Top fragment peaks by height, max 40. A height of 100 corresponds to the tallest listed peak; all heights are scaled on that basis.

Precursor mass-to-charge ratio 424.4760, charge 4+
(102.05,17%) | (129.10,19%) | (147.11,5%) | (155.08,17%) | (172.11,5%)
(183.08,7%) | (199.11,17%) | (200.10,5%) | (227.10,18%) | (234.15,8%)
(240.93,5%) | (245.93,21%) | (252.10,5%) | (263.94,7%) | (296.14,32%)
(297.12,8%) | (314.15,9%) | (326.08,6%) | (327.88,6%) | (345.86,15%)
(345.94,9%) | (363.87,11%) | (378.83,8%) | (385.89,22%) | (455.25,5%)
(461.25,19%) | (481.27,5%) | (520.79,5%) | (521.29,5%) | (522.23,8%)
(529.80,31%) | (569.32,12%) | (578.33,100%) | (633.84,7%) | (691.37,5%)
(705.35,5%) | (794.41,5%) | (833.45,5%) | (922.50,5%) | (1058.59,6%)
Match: QANPEPPKKNNDKSK
Certainty: 0.99
Lower-ranked matches: none
Modifications: none
Chemical formula: C71H119N23O25
Calculated monoisotopic mass: 1693.8747 Da
Share of listed intensity explained: 76%
Cleavages seen: 9 of 14
Protein: Ras suppressor protein 1 (RSU1, Q15404)
Taxon: Homo sapiens
Observed mass: 1693.875 Da
Residues whose order the peaks leave open: Q1-A2, P4-E5, N10-K13
Fragment annotation:
(102.05,17%) = imm E | (129.10,19%) = y1-H2O+ | (147.11,5%) = y1+ | (155.08,17%) = unassigned | (172.11,5%) = a2+
(183.08,7%) = b2-NH3+ | (199.11,17%) = internal PE-CO | (200.10,5%) = b2+ | (227.10,18%) = internal PE | (234.15,8%) = y2+
(240.93,5%) = unassigned | (245.93,21%) = unassigned | (252.10,5%) = unassigned | (263.94,7%) = unassigned | (296.14,32%) = b3-H2O+
(297.12,8%) = b3-NH3+ | (314.15,9%) = b3+ | (326.08,6%) = unassigned | (327.88,6%) = unassigned | (345.86,15%) = unassigned
(345.94,9%) = unassigned | (363.87,11%) = unassigned | (378.83,8%) = unassigned | (385.89,22%) = y10+++ | (455.25,5%) = unassigned
(461.25,19%) = y12+++ | (481.27,5%) = y8++ | (520.79,5%) = y9-H2O++ | (521.29,5%) = y9-H2O++ 13C | (522.23,8%) = b5-H2O+
(529.80,31%) = y9++ | (569.32,12%) = y10-H2O++ | (578.33,100%) = y10++ | (633.84,7%) = y11-H2O++ | (691.37,5%) = y12++
(705.35,5%) = y6+ | (794.41,5%) = unassigned | (833.45,5%) = y7+ | (922.50,5%) = unassigned | (1058.59,6%) = y9+

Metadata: Species: Homo sapiens. The fragmentation method was HCD.